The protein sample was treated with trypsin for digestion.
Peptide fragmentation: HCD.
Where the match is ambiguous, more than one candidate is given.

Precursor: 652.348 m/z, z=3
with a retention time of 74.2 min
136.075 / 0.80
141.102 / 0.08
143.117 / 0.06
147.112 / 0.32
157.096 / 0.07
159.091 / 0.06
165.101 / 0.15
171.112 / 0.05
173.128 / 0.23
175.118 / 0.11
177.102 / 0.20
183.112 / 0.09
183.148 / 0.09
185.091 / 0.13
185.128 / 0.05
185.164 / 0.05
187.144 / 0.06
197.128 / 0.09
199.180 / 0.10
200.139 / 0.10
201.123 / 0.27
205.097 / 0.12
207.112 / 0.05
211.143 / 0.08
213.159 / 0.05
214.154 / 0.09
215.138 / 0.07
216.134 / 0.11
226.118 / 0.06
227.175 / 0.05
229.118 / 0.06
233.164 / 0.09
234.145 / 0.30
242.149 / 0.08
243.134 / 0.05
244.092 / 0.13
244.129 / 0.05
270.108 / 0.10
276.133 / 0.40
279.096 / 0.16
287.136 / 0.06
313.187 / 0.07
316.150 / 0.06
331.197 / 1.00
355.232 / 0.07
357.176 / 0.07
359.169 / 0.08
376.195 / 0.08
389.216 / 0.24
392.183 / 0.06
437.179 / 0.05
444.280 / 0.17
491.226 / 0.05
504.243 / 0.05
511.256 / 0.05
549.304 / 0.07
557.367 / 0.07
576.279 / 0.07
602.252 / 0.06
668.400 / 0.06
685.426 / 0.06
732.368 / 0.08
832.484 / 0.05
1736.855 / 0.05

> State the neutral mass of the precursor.
Applying (m/z − 1.00728) × 3 yields 1954.022 Da.

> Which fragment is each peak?
147.11 y1
234.15 y2
331.20 y3
444.28 y4
557.37 y5
685.43 y6
832.48 y7
205.10 b2
376.20 b3
491.23 b4
732.37 b6
216.13 y2-H2O
313.19 y3-H2O
157.10 y3-H2O++
668.40 y6-NH3
359.17 b3-NH3
602.25 b5-NH3
177.10 a2
183.15 internal LP-CO
185.09 internal PS
199.18 internal LL-CO
201.12 internal DI-CO
211.14 internal LP
214.15 internal QI-CO
227.18 internal LL
229.12 internal DI
242.15 internal QI
244.09 internal DQ
276.13 internal FQ
279.10 internal YD
287.14 internal K[Carbamyl]D
355.23 internal QLL
357.18 internal DQI
389.22 internal IFQ
392.18 internal IYD
504.24 internal DIFQ
136.08 immonium Y

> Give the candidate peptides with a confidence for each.
1) GFK[Carbamyl]DQIYDIFQLLPSK	90%

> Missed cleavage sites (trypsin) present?
No missed cleavages.

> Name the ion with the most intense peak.
The peak at m/z 331.197 belongs to y3, i.e. the last 3 residues (PSK), charge 1+.

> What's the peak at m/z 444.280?
m/z 444.280 is labelled y4, which refers to the last 4 residues (LPSK), charge 1+.

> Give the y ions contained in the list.
y1, y2, y3, y4, y5, y6 and y7.